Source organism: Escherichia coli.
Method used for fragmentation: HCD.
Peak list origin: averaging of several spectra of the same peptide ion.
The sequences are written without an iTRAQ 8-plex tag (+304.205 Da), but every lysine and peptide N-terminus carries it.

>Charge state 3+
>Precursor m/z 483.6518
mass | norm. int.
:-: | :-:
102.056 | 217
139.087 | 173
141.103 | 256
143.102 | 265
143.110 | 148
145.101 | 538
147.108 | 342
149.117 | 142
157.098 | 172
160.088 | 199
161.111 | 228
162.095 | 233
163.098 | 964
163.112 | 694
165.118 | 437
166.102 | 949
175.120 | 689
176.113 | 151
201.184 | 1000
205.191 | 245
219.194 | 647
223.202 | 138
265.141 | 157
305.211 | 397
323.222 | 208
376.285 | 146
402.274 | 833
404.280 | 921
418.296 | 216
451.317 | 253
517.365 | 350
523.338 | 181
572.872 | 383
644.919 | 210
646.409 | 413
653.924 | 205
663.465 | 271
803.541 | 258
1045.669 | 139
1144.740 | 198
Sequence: VIEPVKR
Assignment confidence: 0.98
Lower-ranked matches: none
PTMs: only the fixed ones; Molecular formula: C52[13C]14H117N17[15N]2O16; Calculated monoisotopic mass: 1447.9336 Da; Source protein: Tryptophanase (tnaA, P0A853); Taxon: Escherichia coli
Ions assigned: {"E immonium": 102.056, "y1": 175.120, "tag ion": 305.211, "a1": 376.285, "y4(2+)": 402.274, "b1": 404.280, "b2": 517.365, "y6(2+)": 523.338, "b3": 646.409, "y4": 803.541, "y6": 1045.669}